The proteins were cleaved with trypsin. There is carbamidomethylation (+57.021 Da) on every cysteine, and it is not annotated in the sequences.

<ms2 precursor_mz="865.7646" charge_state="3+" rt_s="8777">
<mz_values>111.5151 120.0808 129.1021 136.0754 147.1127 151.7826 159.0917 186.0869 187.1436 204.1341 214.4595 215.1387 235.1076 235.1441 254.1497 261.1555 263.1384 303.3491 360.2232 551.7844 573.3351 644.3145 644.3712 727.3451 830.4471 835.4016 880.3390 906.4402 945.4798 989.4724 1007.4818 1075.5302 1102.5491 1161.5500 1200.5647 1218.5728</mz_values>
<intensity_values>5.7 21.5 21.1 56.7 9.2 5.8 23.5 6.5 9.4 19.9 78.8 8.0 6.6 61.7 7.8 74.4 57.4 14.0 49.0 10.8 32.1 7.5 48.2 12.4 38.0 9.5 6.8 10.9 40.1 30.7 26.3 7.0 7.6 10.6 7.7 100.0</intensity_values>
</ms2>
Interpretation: YVLGECLATIGTVGSEDWANVVGGK (0.99)
Theoretical neutral mass: 2594.2687 Da | Intensity explained: 80% | Bonds covered: 14 of 24 | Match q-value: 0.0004 | Order taken from the database: Y1-V2, L3-L7, I10-V13, S15-E16, N20-V21
Fragment assignments:
147.1127	y1
204.1341	y2
261.1555	y3
360.2232	y4
573.3351	y6
644.3712	y7
830.4471	y8
945.4798	y9
1161.5500	y11
1218.5728	y12
263.1384	b2
835.4016	b7
906.4402	b8
1007.4818	b9
129.1021	y1-H2O
1200.5647	y12-H2O
989.4724	b9-H2O
1102.5491	b10-H2O
235.1441	a2
186.0869	internal AN
187.1436	internal TI-CO
215.1387	internal TI
136.0754	immonium Y
159.0917	immonium W